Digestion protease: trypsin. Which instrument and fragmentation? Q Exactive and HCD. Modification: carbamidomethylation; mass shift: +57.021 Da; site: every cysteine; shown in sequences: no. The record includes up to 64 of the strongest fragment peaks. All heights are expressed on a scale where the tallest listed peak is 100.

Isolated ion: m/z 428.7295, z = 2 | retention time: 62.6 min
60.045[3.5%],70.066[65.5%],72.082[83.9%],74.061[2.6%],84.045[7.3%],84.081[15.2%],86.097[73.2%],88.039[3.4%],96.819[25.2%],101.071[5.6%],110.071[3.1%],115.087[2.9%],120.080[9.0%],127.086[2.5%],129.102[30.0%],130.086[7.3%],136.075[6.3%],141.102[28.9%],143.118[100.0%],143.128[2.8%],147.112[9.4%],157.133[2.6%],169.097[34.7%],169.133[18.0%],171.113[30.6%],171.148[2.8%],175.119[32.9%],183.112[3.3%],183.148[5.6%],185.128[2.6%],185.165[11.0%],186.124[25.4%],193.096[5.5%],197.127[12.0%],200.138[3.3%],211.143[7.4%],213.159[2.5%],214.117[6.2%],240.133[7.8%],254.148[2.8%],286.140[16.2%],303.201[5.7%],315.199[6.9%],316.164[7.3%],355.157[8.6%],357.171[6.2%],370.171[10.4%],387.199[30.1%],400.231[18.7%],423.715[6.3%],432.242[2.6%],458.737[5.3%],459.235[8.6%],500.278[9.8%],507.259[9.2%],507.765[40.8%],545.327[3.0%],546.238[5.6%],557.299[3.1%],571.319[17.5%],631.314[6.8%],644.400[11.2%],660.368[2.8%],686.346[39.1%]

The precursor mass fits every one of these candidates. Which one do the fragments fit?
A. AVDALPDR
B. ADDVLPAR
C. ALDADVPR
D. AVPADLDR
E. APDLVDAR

The answer is A. How many b and y ions match? 7 for A, 1 for B, 3 for C, 3 for D and 2 for E.

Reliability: 0.98
Peak annotations: 70.07 = Imm-P; 72.08 = Imm-V; 86.10 = Imm-L/I; 88.04 = Imm-D; 143.12 = a2; 157.13 = int AL-CO; 171.11 = b2; 175.12 = y1; 183.15 = int LP-CO; 185.13 = int AL; 211.14 = int LP; 286.14 = b3; 370.17 = y3-NH3; 387.20 = y3; 500.28 = y4; 571.32 = y5; 686.35 = y6